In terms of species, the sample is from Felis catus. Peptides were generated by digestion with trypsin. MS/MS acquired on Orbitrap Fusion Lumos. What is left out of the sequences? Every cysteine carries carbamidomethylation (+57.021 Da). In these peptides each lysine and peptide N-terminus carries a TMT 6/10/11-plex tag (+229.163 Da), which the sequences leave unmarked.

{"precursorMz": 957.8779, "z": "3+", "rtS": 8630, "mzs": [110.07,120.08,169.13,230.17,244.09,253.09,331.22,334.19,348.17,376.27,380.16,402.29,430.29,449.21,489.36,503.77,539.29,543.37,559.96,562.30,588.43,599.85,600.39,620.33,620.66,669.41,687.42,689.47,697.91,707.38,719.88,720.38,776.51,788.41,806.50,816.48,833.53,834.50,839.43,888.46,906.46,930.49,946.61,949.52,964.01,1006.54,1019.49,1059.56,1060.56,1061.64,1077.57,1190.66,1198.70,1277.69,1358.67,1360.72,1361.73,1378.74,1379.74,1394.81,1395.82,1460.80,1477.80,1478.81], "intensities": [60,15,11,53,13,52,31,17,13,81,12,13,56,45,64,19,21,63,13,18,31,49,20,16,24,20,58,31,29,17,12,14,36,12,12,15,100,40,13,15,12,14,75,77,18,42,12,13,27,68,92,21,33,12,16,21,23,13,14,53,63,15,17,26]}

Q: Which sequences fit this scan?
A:
1. TVIGSFN(deam)GALSTVPVHDLGSTVIK	0.99

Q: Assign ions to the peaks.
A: 110.07 imm H | 120.08 imm F | 230.17 intact tag | 244.09 int(N(deam)GA) | 253.09 int(HD) | 331.22 b1 | 334.19 int(PVH) | 376.27 y1 | 402.29 a2 | 430.29 b2 | 449.21 int(PVHD) | 489.36 y2 | 543.37 b3 | 562.30 int(PVHDL) | 588.43 y3 | 599.85 y9++ | 600.39 b4 | 669.41 b5-H2O | 687.42 b5 | 689.47 y4 | 697.91 y11++ | 776.51 y5 | 816.48 b6-H2O | 833.53 y6 | 946.61 y7 | 949.52 b7 | 1006.54 b8 | 1059.56 b9-H2O | 1061.64 y8 | 1077.57 b9 | 1190.66 b10 | 1198.70 y9 | 1277.69 b11 | 1360.72 b12-H2O | 1361.73 b12-H2O M+1 | 1378.74 b12 | 1379.74 b12 M+1 | 1394.81 y11 | 1395.82 y11 M+1 | 1477.80 b13 | 1478.81 b13 M+1

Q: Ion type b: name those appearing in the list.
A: b1, b2, b3, b4, b5, b7, b8, b9, b10, b11, b12 and b13.